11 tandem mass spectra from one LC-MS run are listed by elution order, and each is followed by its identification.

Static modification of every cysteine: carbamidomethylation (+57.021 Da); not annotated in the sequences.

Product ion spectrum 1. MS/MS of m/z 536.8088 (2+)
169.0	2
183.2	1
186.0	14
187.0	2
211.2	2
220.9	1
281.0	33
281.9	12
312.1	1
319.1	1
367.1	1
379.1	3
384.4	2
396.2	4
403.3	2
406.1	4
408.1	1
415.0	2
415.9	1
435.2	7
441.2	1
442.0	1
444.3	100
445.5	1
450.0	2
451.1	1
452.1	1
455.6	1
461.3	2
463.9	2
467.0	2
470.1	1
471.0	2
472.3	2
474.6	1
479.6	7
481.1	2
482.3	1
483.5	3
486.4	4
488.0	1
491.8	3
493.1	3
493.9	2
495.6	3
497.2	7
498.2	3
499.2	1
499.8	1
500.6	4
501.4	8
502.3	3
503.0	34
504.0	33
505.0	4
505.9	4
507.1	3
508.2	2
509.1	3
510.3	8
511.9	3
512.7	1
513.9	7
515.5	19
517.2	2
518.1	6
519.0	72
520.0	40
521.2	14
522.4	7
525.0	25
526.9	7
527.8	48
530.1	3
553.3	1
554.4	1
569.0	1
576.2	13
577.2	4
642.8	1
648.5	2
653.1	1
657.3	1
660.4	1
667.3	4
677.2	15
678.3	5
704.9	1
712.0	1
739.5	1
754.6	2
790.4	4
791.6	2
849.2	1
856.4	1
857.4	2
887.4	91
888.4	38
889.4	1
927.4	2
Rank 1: GKPITGLSGSR
ID confidence: 0.99
Elemental formula: C45H81N15O15
Theoretical neutral mass: 1071.6037 Da
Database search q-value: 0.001
Measured neutral mass: 1071.603 Da
Order not shown by the fragments: G1-K2, S8-R11
Fragment assignments:
186.0: b2
379.1: b4-NH3
396.2: b4
406.1: y4
444.3: y9(2+)
497.2: b5
498.2: b5 M+1
519.0: y5
527.8: p-H2O(2+)
576.2: y6
577.2: y6 M+1
667.3: b7
677.2: y7
678.3: y7 M+1
790.4: y8
791.6: y8 M+1
887.4: y9
888.4: y9 M+1

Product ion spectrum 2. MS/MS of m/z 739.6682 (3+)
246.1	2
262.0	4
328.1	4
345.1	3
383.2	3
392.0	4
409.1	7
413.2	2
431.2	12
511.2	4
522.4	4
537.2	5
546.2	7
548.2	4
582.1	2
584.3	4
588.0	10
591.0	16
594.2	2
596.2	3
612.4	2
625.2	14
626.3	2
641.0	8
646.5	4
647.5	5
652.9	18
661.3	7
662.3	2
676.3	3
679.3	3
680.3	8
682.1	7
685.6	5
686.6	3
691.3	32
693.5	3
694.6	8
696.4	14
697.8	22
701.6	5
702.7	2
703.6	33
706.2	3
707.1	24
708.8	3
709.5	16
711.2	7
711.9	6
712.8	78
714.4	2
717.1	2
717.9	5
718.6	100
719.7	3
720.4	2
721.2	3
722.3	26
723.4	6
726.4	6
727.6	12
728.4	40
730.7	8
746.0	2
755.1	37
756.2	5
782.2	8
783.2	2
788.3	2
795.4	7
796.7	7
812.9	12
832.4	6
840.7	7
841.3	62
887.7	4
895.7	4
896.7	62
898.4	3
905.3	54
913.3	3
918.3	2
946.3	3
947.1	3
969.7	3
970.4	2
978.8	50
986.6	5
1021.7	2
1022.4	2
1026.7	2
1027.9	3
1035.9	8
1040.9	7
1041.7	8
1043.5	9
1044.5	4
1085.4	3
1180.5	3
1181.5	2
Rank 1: M[+15.9949]NM[+15.9949]QGDGATVHFTVANQHAR
ID confidence: 0.99
Elemental formula: C90H141N31O31S2
Theoretical neutral mass: 2215.9851 Da
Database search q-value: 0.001
Measured neutral mass: 2215.983 Da
Order not shown by the fragments: M1-N2, G7-V10, A19-R20
Fragment assignments:
246.1: y2
262.0: b2
383.2: y3
409.1: b3
511.2: y4
537.2: b4
588.0: b11(2+)
591.0: y10(2+)
594.2: b5
625.2: y5
626.3: y5 M+1
696.4: y6
755.1: y14(2+)
795.4: y7
812.9: y15(2+)
841.3: y16(2+)
896.7: y8
905.3: y17(2+)
978.8: y18(2+)
1043.5: y9
1044.5: y9 M+1
1180.5: y10
1181.5: y10 M+1

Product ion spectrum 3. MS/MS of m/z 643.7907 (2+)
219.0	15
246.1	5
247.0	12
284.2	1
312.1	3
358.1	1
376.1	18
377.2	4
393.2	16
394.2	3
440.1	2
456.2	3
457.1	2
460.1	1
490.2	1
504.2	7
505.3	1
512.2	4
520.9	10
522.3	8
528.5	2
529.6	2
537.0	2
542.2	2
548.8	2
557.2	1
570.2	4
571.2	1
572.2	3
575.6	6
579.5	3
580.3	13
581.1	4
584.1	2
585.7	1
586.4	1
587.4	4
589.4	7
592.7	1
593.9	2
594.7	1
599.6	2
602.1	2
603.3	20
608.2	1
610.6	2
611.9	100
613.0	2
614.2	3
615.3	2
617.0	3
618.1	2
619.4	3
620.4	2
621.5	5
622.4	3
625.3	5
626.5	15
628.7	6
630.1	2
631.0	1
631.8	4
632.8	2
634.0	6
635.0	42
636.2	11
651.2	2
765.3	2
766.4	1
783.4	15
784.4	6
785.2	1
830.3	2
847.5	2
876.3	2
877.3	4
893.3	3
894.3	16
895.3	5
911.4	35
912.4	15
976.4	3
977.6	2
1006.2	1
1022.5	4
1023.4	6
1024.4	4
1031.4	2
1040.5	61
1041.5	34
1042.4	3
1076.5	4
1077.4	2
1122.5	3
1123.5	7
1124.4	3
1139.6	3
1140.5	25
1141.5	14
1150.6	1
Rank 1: M[+15.9949]VEQM[+15.9949]NEFVK
ID confidence: 0.99
Elemental formula: C54H87N13O19S2
Theoretical neutral mass: 1285.5683 Da
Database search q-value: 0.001
Measured neutral mass: 1285.567 Da
Order not shown by the fragments: none
Fragment assignments:
219.0: a2
246.1: y2
247.0: b2
376.1: b3
377.2: b3 M+1
393.2: y3
394.2: y3 M+1
456.2: y7(2+)
504.2: b4
520.9: y8(2+)
522.3: y4
570.2: y9(2+)
635.0: p-H2O(2+)
636.2: y5
765.3: b6
783.4: y6
784.4: y6 M+1
876.3: b7-H2O
877.3: b7-NH3
893.3: y7-H2O
894.3: b7
895.3: b7 M+1
911.4: y7
912.4: y7 M+1
1022.5: y8-H2O
1040.5: y8
1123.5: b9-NH3
1124.4: b9-NH3 M+1
1139.6: y9
1140.5: b9
1141.5: b9 M+1

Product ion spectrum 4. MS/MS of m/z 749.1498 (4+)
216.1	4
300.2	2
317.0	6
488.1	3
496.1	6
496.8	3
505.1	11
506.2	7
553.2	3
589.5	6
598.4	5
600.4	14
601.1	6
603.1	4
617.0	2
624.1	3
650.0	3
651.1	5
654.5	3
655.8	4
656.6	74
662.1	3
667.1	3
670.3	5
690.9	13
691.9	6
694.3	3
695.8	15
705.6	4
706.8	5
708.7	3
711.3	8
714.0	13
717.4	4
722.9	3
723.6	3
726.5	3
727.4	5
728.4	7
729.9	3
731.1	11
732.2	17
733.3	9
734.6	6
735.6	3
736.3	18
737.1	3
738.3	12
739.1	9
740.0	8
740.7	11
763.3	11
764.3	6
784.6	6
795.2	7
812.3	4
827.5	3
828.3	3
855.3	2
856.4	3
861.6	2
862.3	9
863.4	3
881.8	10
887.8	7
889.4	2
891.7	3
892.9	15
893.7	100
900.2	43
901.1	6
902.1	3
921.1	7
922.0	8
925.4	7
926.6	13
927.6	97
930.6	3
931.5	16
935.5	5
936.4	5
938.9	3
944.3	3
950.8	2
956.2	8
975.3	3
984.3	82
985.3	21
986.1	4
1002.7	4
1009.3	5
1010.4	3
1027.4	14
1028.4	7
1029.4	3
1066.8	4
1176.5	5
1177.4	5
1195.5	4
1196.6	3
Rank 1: SQTPTKPDTAPAPLKVEQNKVTLSEEGK
ID confidence: 0.99
Elemental formula: C129H217N35O46
Theoretical neutral mass: 2992.5717 Da
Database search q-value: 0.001
Measured neutral mass: 2992.570 Da
Order not shown by the fragments: S1-Q2, P4-D8, T9-A10, P11-A12, P13-K15, V16-K20, T22-K28
Fragment assignments:
216.1: b2
317.0: b3
600.4: y16(3+)
656.6: y18(3+)
714.0: y20(3+)
731.1: y13(2+)
763.3: y7
764.3: y7 M+1
855.3: b8
862.3: y8
863.4: y8 M+1
900.2: y16(2+)
926.6: y17-H2O(2+)
984.3: y18(2+)
1027.4: b10
1028.4: b10 M+1
1195.5: b12
1196.6: b12 M+1

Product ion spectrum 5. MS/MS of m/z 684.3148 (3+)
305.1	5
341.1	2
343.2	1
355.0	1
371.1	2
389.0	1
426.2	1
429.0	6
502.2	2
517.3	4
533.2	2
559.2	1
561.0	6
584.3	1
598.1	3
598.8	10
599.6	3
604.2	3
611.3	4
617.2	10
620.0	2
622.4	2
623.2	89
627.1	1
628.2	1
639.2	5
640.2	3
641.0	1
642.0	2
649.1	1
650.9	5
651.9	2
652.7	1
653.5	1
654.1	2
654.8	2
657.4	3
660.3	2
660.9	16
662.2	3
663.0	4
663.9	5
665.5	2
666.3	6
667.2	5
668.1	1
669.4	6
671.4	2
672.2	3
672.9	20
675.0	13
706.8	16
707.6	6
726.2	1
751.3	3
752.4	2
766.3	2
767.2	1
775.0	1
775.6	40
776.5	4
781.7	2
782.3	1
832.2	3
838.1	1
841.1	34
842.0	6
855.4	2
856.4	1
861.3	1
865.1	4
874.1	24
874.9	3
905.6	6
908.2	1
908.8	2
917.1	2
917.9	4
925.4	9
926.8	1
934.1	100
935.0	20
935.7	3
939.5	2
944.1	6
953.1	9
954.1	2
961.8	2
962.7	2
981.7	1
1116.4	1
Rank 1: AIGEMHSEMASRPSFDSAK
ID confidence: 0.99
Elemental formula: C85H135N25O30S2
Theoretical neutral mass: 2049.9248 Da
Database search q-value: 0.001
Measured neutral mass: 2049.923 Da
Order not shown by the fragments: S7-E8, M9-R12, P13-D16, S17-A18
Fragment assignments:
305.1: y3
371.1: b4
598.8: y11(2+)
617.2: y17-H2O(3+)
623.2: y17(3+)
639.2: b6
650.9: b12(2+)
660.9: y18(3+)
706.8: y13(2+)
751.3: y7
752.4: y7 M+1
775.6: y14(2+)
841.1: y15(2+)
874.1: b16(2+)
905.6: y16(2+)
925.4: y17-NH3(2+) or y17-H2O(2+)
934.1: y17(2+)
953.1: b18(2+)

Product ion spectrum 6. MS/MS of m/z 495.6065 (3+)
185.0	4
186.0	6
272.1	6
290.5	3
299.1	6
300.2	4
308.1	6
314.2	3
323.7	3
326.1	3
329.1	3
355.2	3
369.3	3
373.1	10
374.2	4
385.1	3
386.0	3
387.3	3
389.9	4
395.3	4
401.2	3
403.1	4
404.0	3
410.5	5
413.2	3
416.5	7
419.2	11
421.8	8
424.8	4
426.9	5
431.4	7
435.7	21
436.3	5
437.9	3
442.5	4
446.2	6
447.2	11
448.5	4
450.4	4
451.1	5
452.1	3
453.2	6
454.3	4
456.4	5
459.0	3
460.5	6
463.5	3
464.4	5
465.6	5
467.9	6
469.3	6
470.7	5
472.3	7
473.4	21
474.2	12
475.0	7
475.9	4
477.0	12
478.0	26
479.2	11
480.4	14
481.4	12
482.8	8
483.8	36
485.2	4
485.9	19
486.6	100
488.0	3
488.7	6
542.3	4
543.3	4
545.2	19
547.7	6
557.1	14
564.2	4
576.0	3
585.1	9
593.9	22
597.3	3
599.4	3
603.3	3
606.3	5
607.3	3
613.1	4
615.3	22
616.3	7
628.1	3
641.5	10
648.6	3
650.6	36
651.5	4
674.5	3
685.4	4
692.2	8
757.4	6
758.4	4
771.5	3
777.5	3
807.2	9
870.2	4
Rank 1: GQISKGDAIELTPR
ID confidence: 0.99
Elemental formula: C63H109N19O22
Theoretical neutral mass: 1483.7995 Da
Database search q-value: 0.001
Measured neutral mass: 1483.798 Da
Order not shown by the fragments: G1-Q2, S4-K5, G6-A8, E10-L11, P13-R14
Fragment assignments:
186.0: b2
272.1: y2
299.1: b3
373.1: y3
435.7: b9(2+)
486.6: y9(2+)
557.1: b11(2+)
593.9: y11(2+)
615.3: y5
616.3: y5 M+1
641.5: y12-H2O(2+)
650.6: y12(2+)
757.4: b8
758.4: b8 M+1

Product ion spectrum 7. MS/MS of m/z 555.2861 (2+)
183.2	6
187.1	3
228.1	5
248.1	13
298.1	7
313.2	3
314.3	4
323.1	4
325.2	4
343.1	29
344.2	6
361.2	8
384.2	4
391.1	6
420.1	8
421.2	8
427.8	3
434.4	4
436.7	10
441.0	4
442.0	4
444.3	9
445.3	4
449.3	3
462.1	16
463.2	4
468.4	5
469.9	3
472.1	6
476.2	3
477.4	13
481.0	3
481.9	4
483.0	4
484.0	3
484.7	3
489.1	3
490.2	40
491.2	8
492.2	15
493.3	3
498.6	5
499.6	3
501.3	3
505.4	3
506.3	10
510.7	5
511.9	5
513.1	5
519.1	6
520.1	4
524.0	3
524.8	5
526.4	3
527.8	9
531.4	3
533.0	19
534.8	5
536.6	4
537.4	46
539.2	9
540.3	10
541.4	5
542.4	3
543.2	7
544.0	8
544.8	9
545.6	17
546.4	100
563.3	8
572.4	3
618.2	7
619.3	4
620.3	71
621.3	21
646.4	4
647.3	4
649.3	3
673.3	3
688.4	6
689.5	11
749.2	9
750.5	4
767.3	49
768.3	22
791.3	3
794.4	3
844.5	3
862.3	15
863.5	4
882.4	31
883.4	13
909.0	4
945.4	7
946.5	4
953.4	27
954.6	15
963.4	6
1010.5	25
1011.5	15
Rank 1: VGADFGAMLTK
ID confidence: 0.99
Elemental formula: C49H80N12O15S
Theoretical neutral mass: 1108.5587 Da
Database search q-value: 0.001
Measured neutral mass: 1108.558 Da
Order not shown by the fragments: none
Fragment assignments:
228.1: b3
248.1: y2
343.1: b4
361.2: y3
462.1: a5
472.1: b5-H2O
477.4: y9(2+)
490.2: b5
491.2: b5 M+1
492.2: y4
493.3: y4 M+1
546.4: p-H2O(2+)
563.3: y5
618.2: b7
619.3: b7 M+1
620.3: y6
621.3: y6 M+1
749.2: b8
767.3: y7
768.3: y7 M+1
862.3: b9
882.4: y8
883.4: y8 M+1
945.4: b10-H2O
946.5: b10-H2O M+1
953.4: y9
954.6: y9 M+1
963.4: b10
1010.5: y10
1011.5: y10 M+1

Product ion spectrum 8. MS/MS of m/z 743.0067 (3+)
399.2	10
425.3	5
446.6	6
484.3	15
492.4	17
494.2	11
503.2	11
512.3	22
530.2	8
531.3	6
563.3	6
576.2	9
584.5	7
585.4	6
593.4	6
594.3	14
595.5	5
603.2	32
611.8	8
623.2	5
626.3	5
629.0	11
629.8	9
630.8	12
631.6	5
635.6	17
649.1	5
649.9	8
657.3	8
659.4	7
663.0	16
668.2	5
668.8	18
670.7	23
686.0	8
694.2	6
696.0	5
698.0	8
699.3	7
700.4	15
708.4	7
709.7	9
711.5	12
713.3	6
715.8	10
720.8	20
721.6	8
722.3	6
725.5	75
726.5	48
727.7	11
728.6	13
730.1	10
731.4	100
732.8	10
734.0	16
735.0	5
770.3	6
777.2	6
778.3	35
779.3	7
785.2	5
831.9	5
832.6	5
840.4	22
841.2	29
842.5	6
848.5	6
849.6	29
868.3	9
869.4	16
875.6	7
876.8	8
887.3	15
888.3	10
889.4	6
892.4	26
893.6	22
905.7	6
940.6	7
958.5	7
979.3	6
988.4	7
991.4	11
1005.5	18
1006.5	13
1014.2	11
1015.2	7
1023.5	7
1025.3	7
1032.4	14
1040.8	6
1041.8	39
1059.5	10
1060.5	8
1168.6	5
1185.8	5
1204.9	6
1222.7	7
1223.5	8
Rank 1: EGDDIEEVATYINGQTDMVK
ID confidence: 0.99
Elemental formula: C93H147N23O38S
Theoretical neutral mass: 2225.9998 Da
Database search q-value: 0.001
Measured neutral mass: 2225.998 Da
Order not shown by the fragments: E1-I5, E6-V8, G14-Q15, D17-M18, V19-K20
Fragment assignments:
399.2: b4-H2O
492.4: y4
503.2: y9(2+)
512.3: b5-H2O
593.4: y5
603.2: b11-H2O(2+)
611.8: b11(2+)
635.6: y11(2+)
668.8: b12(2+)
670.7: y12(2+)
711.5: y13-H2O(2+)
725.5: b13(2+)
770.3: b7-H2O
778.3: y7
779.3: y7 M+1
849.6: y15(2+)
868.3: b16(2+)
869.4: b8-H2O
887.3: b8
888.3: b8 M+1
892.4: y8
958.5: b9
988.4: y9-NH3
991.4: b18(2+)
1005.5: y9
1006.5: y9 M+1
1059.5: b10
1060.5: b10 M+1
1168.6: y10

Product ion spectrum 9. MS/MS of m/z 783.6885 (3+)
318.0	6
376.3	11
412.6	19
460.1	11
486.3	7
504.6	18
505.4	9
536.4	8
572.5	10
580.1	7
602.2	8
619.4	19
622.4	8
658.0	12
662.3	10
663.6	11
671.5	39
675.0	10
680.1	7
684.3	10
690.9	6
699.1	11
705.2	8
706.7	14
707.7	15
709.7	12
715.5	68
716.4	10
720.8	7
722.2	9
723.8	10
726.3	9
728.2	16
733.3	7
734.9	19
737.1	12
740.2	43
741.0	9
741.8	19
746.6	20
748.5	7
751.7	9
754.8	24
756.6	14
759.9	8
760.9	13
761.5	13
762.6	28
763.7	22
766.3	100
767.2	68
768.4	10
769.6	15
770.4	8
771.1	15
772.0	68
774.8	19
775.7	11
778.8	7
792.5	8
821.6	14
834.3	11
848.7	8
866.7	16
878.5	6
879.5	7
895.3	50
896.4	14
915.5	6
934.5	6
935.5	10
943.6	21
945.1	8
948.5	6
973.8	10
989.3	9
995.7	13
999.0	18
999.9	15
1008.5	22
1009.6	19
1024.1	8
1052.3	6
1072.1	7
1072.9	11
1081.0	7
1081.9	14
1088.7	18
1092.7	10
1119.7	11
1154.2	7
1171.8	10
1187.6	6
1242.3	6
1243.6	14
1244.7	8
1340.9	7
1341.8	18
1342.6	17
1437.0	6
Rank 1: STFEDLDYAEAVIEFNENSR
ID confidence: 0.99
Elemental formula: C102H149N25O39
Theoretical neutral mass: 2348.0445 Da
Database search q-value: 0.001
Measured neutral mass: 2348.044 Da
Order not shown by the fragments: S1-T2, F3-D5, L6-V12, N16-E17, N18-R20
Fragment assignments:
376.3: y3
580.1: b5
619.4: y5
671.5: b12(2+)
728.2: b13(2+)
748.5: y6-H2O
766.3: y6
792.5: b14(2+)
895.3: y7
896.4: y7 M+1
1008.5: y8
1072.1: y18-H2O(2+)
1081.0: y18(2+)
1341.8: b12
1342.6: b12 M+1

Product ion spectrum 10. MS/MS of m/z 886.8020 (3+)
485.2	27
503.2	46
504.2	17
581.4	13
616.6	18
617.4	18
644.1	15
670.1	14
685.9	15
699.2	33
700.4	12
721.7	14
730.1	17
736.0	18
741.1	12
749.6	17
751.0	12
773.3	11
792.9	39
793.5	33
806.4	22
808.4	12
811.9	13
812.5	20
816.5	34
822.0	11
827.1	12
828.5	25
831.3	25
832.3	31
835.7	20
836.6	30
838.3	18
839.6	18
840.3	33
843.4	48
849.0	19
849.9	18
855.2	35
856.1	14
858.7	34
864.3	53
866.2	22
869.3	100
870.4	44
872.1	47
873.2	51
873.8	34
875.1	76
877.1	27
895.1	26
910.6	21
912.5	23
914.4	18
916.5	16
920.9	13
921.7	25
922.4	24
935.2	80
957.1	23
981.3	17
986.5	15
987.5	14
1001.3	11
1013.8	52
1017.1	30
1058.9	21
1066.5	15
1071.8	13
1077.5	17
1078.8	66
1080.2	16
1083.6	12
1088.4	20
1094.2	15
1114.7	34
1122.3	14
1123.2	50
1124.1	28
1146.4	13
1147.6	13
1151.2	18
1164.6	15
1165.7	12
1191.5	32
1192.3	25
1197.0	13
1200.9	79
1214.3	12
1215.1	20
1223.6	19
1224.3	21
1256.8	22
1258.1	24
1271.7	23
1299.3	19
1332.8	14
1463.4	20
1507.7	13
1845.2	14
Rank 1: DVTVANVDVSTVAGSQEAVSILDGALK
ID confidence: 0.90
Elemental formula: C113H192N30O43
Theoretical neutral mass: 2657.3760 Da
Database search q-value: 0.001
Measured neutral mass: 2657.384 Da
Order not shown by the fragments: D1-V7, D8-V9, S10-V12, G14-E17, S20-L22, D23-G24, A25-L26
Fragment assignments:
485.2: y5-H2O
503.2: y5
504.2: y5 M+1
699.2: b7
700.4: b7 M+1
730.1: y15(2+)
816.5: y8
872.1: b18(2+)
873.8: y18(2+)
986.5: y10
1078.8: b22(2+)
1083.6: b11-H2O
1164.6: b24(2+)
1256.8: b26(2+)
1271.7: b13

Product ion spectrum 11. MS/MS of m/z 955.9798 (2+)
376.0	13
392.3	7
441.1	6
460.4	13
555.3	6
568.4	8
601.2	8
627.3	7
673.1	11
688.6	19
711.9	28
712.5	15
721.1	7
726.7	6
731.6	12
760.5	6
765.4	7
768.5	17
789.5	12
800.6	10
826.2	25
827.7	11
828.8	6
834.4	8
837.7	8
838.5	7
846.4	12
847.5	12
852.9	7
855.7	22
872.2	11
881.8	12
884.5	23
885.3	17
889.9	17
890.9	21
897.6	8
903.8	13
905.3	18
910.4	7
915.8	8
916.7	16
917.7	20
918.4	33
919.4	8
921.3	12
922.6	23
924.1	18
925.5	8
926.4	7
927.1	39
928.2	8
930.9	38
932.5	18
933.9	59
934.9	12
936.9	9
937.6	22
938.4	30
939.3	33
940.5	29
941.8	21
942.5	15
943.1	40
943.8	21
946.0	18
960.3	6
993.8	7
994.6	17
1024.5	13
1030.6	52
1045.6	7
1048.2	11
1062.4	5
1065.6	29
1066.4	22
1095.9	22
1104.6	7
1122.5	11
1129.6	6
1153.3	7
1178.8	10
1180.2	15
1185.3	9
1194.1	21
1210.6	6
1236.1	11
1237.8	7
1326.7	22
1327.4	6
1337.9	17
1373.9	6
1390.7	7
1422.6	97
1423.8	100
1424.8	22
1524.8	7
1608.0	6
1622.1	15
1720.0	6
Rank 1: IFDLPFLFEDVDAVDR
ID confidence: 0.99
Elemental formula: C90H131N19O27
Theoretical neutral mass: 1909.9462 Da
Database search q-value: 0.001
Measured neutral mass: 1909.945 Da
Order not shown by the fragments: I1-F2, P5-F6, V11-R16
Fragment assignments:
376.0: b3
568.4: b5-H2O
711.9: y12(2+)
768.5: y13(2+)
789.5: y7
826.2: y14(2+)
846.4: b7
918.4: y8
919.4: y8 M+1
993.8: b8
1065.6: y9
1066.4: y9 M+1
1104.6: b9-H2O
1122.5: b9
1178.8: y10
1237.8: b10
1422.6: y12

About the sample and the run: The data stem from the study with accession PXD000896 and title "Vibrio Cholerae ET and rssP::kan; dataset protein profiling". The sample was taken from Vibrio cholerae. Sample conditions: strain: N16961 (El Tor O1); material: culture supernatant; genotype: wild type; medium: LB broth; fraction: gel segment 10. Digestion: trypsin. Data acquired on LTQ Orbitrap Velos. The fragment scans are low resolution (about ±0.5 m/z).